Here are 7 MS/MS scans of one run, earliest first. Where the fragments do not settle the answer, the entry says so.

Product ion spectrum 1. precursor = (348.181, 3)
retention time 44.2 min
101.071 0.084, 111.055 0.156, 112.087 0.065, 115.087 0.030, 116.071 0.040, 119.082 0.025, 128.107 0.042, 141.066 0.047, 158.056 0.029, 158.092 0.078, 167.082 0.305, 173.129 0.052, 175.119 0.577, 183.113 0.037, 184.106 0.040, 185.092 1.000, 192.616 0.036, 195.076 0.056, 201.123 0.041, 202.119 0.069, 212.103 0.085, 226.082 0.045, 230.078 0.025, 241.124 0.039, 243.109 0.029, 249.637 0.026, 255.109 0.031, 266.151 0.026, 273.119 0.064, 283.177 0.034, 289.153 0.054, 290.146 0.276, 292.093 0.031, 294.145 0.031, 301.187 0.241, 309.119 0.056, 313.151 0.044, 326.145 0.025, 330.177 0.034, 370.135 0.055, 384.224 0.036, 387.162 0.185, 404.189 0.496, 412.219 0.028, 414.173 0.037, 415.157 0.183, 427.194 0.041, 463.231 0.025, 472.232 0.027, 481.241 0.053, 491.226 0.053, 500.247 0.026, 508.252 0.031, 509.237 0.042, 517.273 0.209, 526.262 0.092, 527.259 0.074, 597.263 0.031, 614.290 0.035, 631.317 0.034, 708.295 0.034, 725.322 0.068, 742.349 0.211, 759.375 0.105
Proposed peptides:
  SLT(-h2o)QNSAPSR	80%
  S(-h2o)LTQNSAPSR	10%
The peaks do not settle the modification site.
From protein: Zinc finger protein 26 (ZNF26, P17031)
Location: 134-143
Taxon: Homo sapiens
Interpreted peaks (first sequence):
ion	m/z
y1	175.119
y7-NH3	742.349
y5	517.273
y7	759.375
b5	526.262
Q immonium	101.071
y1-NH3	158.092
R-NH3 immonium	112.087
int(NSA)	273.119
a2	173.129
b5-NH3	509.237
b2	201.123
b2-H2O	183.113
a4	384.224
y6-NH3	614.290
y6	631.317
int(NSA-H2O)	255.109
b5-H2O	508.252
b4	412.219
b3-H2O	266.151
y5-NH3	500.247
int(T(-h2o)QN)	326.145

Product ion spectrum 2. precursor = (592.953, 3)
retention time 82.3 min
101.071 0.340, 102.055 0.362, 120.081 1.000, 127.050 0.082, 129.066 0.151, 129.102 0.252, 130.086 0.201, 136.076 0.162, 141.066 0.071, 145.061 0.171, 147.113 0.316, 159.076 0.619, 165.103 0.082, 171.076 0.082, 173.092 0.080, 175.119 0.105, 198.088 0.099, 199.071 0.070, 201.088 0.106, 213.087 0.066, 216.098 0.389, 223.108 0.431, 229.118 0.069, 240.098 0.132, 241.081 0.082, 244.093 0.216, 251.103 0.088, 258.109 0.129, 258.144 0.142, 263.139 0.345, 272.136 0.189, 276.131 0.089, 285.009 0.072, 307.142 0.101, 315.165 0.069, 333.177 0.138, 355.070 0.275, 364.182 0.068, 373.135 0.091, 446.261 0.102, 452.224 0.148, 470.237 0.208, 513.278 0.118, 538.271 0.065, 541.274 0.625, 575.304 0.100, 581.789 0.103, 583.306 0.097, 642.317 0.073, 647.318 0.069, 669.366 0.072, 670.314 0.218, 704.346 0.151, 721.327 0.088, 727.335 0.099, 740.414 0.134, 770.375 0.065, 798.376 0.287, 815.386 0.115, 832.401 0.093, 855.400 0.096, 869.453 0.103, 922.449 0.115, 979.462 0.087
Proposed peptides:
  RDPTAEQFQEELE(cam)K	75%
Interpreted peaks:
ion	m/z
F immonium	120.081
b5	541.274
E immonium	102.055
Q immonium	101.071
y1	147.113
b7	798.376
y1-H2O	129.102
b6	670.314
b4	470.237
y1-NH3	130.086
b2	272.136
y5	704.346
b4-H2O	452.224
y2	333.177
a5	513.278
y6-NH3	815.386
y3	446.261
y4	575.304
y6	832.401
a6	642.317
y2-H2O	315.165
a7	770.375

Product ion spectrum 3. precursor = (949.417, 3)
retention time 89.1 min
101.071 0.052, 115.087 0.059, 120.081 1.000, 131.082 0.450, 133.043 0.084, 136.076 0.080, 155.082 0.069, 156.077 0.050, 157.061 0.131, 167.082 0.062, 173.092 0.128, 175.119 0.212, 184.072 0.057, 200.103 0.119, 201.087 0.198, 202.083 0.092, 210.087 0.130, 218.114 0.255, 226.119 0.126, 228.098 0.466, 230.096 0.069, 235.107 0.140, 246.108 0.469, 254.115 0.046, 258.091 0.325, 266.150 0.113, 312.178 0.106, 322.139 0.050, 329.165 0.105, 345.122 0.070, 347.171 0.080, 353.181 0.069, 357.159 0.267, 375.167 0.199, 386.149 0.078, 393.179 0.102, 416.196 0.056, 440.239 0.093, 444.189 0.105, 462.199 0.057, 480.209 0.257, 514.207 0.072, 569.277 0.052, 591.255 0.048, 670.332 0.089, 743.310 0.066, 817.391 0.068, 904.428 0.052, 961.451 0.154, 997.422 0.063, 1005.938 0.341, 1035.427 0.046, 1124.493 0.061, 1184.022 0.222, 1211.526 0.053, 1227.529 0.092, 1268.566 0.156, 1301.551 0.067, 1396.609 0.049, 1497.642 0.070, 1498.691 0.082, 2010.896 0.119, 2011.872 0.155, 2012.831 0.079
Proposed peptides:
  (cam)-TSFSPC(cam)VPQC(cam)QTQGSYGSFTEQHR	75%
Interpreted peaks:
ion	m/z
F immonium	120.081
b2	246.108
b2-H2O	228.098
a1	131.082
y17++	1005.938
int(PC(cam))	258.091
int(PC(cam)V)	357.159
b4	480.209
a2	218.114
y20++	1184.022
y1	175.119
b3-H2O	375.167
y11	1268.566
y8	961.451
int(SF)	235.107
int(PQ)	226.119
y17	2010.896
y2	312.178
int(SPC(cam)V)	444.189
b3	393.179
y3	440.239
y21++	1227.529
y5	670.332
C(cam) immonium	133.043
Y immonium	136.076
b18-NH3	2012.831
int(PQC(cam))	386.149
int(PQC(cam)Q)	514.207
int(SPC(cam))	345.122
int(PC(cam)-CO)	230.096
y6	817.391
int(PQC(cam)QTQ)	743.310
y17-NH3++	997.422
y9	1124.493
b4-H2O	462.199
y10	1211.526
y4	569.277
Q immonium	101.071
y7	904.428
int(SFS)	322.139
y12	1396.609

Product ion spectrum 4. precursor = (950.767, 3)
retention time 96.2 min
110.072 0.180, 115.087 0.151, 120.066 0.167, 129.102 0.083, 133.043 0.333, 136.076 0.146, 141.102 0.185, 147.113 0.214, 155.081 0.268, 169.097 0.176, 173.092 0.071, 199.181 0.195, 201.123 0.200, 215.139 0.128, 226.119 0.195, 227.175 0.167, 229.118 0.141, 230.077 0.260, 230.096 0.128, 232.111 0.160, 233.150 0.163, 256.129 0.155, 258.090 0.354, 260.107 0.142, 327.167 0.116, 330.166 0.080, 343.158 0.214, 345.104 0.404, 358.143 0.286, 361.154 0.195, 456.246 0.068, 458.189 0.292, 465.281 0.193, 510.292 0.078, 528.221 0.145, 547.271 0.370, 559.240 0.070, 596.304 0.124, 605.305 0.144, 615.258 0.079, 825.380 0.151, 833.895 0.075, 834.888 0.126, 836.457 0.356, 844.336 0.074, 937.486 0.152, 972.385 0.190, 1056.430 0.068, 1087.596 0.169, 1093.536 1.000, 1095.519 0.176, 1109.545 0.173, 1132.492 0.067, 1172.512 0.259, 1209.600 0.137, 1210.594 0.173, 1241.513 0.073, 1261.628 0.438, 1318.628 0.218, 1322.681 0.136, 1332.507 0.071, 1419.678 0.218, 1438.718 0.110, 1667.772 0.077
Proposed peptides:
  C(cam)PVPC(cam)Q(deam)TQTVC(cam)VTGPAPC(cam)PTQTYVK	45%
Interpreted peaks:
ion	m/z
y9	1093.536
y11	1261.628
y9++	547.271
y7	836.457
b2	258.090
a1	133.043
b10	1172.512
y12	1318.628
y13	1419.678
y1	147.113
int(GPA)	226.119
int(TVC(cam))	361.154
b8	972.385
int(TGP)	256.129
Y immonium	136.076
a2	230.096
int(PTQ)	327.167
y1-H2O	129.102
y4	510.292
b7	844.336
b9-NH3	1056.430

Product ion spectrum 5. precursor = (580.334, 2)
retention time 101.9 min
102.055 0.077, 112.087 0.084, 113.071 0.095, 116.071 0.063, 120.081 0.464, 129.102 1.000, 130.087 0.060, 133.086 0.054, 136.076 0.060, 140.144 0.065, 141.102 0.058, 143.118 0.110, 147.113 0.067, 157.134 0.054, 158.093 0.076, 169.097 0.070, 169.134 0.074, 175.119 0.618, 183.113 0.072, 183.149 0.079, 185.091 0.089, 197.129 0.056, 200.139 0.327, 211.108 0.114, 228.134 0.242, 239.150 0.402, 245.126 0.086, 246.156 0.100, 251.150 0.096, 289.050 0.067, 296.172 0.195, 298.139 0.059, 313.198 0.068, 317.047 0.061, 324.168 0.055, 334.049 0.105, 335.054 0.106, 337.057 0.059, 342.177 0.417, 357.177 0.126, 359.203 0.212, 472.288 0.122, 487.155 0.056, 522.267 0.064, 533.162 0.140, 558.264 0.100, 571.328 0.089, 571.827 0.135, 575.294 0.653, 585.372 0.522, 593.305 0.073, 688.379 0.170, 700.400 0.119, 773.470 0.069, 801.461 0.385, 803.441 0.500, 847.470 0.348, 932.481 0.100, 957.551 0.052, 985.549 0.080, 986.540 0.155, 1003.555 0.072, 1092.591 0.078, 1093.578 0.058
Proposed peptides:
  (cam)-VRFDILPSR	70%
Interpreted peaks:
ion	m/z
a1	129.102
b4	575.294
y1	175.119
y5	585.372
F immonium	120.081
y3-NH3	342.177
b6	801.461
y7	847.470
y4-NH3++	228.134
y3	359.203
b2-NH3	296.172
b5	688.379
y8-NH3	986.540
y4	472.288
y6	700.400
b4-NH3	558.264
p-H2O++	571.328
int(PS)	185.091
y2-NH3	245.126
R-NH3 immonium	112.087
b8	985.549
y1-NH3	158.093
a6	773.470
b2	313.198
a8	957.551

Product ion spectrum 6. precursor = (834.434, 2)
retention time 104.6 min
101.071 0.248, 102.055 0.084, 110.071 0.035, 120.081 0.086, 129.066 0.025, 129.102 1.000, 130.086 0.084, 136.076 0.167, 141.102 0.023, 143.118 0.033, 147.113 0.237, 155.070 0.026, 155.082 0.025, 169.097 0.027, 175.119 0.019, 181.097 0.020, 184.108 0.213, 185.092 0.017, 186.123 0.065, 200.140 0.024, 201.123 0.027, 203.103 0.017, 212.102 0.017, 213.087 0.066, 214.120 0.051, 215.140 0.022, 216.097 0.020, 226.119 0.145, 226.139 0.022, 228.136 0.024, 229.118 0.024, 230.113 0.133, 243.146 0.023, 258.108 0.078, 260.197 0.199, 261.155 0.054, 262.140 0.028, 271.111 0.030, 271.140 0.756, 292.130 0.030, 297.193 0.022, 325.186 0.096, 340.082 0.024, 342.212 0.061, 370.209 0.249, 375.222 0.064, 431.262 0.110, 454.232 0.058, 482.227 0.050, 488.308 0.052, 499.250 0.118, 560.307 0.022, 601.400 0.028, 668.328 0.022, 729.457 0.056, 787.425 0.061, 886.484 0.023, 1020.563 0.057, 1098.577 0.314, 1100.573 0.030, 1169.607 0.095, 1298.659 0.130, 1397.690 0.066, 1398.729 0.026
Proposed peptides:
  (cam)-VNVEAPDVNLEGLGGK	75%
Interpreted peaks:
ion	m/z
a1	129.102
b2	271.140
y11	1098.577
b3	370.209
y1	147.113
y13	1298.659
b4	499.250
y5	431.262
y12	1169.607
E immonium	102.055
y1-NH3	130.086
int(PD)	213.087
y2-H2O	186.123
a3	342.212
y8	787.425
y3	261.155
int(NV)	214.120
b4-NH3	482.227
int(VE-CO)	201.123
int(AP)	169.097
int(NL)	228.136
int(VE)	229.118
int(NL-CO)	200.140
a2	243.146
int(AP-CO)	141.102
int(PDVNLE)	668.328
y6	560.307
int(PD-CO)	185.092

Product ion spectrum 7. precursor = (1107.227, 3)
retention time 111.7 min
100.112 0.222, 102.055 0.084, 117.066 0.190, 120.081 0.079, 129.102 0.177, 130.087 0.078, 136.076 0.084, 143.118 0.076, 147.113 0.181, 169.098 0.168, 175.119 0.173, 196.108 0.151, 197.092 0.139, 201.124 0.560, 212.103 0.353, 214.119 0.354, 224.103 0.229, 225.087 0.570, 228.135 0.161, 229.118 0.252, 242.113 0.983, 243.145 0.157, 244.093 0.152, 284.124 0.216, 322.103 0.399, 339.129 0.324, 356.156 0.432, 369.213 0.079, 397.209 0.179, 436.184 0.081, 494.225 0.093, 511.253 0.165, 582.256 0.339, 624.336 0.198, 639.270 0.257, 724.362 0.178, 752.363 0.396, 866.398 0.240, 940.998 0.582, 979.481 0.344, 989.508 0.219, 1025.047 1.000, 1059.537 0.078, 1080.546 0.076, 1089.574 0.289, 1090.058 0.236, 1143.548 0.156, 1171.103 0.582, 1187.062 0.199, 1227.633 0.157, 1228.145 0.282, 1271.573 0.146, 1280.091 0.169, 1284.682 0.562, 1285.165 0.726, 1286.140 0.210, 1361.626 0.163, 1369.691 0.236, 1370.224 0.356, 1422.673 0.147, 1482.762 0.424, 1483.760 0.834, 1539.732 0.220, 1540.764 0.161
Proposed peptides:
  (cam)-SPNPEGINIYEPAPPTGPTQRPLETLGNFR	40%
Interpreted peaks:
ion	m/z
y19++	1025.047
b2	242.113
y17++	940.998
y21++	1171.103
y23++	1284.682
b3	356.156
y27++	1482.762
b7	752.363
a2	214.119
int(PN)	212.103
b9	979.481
b5	582.256
b3-NH3	339.129
y20++	1089.574
y22++ isotope	1228.145
b6	639.270
b8	866.398
y25++	1369.691
b2-H2O	224.103
int(PEG)	284.124
int(PEGINI)	624.336
a1	117.066
int(PEGI)	397.209
a7	724.362
y1	175.119
int(PA)	169.098
int(PEGIN)	511.253
int(IN)	228.135
y22++	1227.633
b13-NH3	1422.673
b11	1271.573
E immonium	102.055
Y immonium	136.076
b4-NH3	436.184
F immonium	120.081
y20-H2O++	1080.546

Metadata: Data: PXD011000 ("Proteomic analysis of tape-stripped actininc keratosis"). Sample origin: Homo sapiens. Tape-stripped stratum corneum; RapiGest extraction with sonication and heating, TCEP reduction, iodoacetamide alkylation, trypsin digestion, Oasis HLB desalting; label-free LC-MS/MS on Q Exactive. Experimental condition: material: skin stratum corneum (tape strip); clinical group: normal skin. Cleavage enzyme: trypsin. MS/MS on Q Exactive, fragmentation by HCD.